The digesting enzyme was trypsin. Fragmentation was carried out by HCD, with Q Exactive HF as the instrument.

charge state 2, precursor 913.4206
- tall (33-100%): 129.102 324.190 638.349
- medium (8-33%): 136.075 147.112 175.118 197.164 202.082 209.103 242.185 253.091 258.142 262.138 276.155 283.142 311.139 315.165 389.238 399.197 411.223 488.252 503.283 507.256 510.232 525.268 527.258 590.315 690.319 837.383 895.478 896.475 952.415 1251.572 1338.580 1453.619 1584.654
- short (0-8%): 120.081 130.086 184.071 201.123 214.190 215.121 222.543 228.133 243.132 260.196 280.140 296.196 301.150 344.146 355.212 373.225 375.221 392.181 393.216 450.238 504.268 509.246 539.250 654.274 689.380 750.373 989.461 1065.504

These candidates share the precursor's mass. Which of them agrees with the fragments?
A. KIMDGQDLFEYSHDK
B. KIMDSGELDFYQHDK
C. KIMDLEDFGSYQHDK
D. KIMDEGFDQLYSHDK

Candidate B, KIMDSGELDFYQHDK. Match counts for b and y ions: 9 for A, 16 for B, 11 for C and 9 for D.

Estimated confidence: confident
Fragment assignments:
147.112	y1
262.138	y2
399.197	y3
527.258	y4
690.319	y5
837.383	y6
952.415	y7
1065.504	y8
1251.572	y10
1338.580	y11
1453.619	y12
1584.654	y13
242.185	b2
373.225	b3
488.252	b4
989.461	b9
129.102	y1-H2O
130.086	y1-NH3
509.246	y4-H2O
510.232	y4-NH3
355.212	b3-H2O
214.190	a2
539.250	int LDFY
120.081	imm(F)
136.075	imm(Y)